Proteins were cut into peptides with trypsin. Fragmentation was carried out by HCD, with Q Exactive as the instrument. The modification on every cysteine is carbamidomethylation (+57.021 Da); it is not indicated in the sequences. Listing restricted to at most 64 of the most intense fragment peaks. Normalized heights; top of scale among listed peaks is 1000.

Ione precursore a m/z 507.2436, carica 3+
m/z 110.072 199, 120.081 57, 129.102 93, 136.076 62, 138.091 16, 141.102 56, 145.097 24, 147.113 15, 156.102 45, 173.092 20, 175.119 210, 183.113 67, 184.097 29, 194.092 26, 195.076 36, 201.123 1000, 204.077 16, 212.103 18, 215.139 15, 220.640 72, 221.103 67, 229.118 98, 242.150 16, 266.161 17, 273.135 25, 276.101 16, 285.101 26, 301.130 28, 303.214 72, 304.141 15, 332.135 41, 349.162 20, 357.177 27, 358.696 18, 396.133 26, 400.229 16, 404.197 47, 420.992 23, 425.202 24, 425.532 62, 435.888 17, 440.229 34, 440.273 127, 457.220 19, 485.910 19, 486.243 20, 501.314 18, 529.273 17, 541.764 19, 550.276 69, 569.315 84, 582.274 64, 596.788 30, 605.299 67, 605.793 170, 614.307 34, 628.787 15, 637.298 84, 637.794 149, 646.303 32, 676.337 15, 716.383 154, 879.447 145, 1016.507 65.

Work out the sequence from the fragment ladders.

The precursor appears at m/z 507.2436 with charge 3+; its neutral mass is 1518.709 Da.

Take water plus a proton (19.018) as the start and read the y series from the C-terminus:
y1 175.119: +156.101 = R
y2 303.214: +128.095 = K
y3 440.273: +137.059 = H
y4 569.315: +129.042 = E
y5 716.383: +147.068 = F
y6 879.447: +163.064 = Y
y7 1016.507: +137.060 = H
Spacing between the final y ion and MH+: 503.21 = a gap that this step does not resolve

b ladder from the N-terminus, baseline proton = 1.007:
b2 229.118: +228.111 = perhaps D + L/I, or E + V, or M + P (order unknown)
b3 357.177: +128.059 = Q

Given the precursor mass, the b ion at 357.177 and the y ion at 1016.507 break bonds that are 147.04 apart: M(+15.99)

From these steps alone: {228.111}QM[Oxidation]HYFEHKR.

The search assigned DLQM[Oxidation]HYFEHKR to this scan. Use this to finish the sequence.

228.111 = DL (calculated 228.111)
Whole peptide: calculated 1518.704 Da, measured 1518.709.

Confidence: 0.99
Fragment ions:
ion	m/z
y1 +R	175.119
y2 +K	303.214
y3 +H	440.273
y3^2	220.640
y4 +E	569.315
y5 +F	716.383
y5^2	358.696
y6 +Y	879.447
y6^2	440.229
y7 +H	1016.507
y8^2 +M[Oxidation]	582.274
y9^2 +Q	646.303
b2 +DL	229.118
b3 +Q	357.177
y8-CH4SO^2	550.276
y9-CH4SO^2	614.307
y9-H2O^2	637.298
y9-NH3^2	637.794
a2	201.123
precursor-CH4SO^3	485.910
internal-LQ	242.150
internal-HK	266.161
internal-HY-CO	273.135
internal-QM[Oxidation]	276.101
internal-M[Oxidation]H	285.101
internal-HY	301.130
imm(H)	110.072
imm(F)	120.081
imm(Y)	136.076
precursor-CH4SO^3 isotope	486.243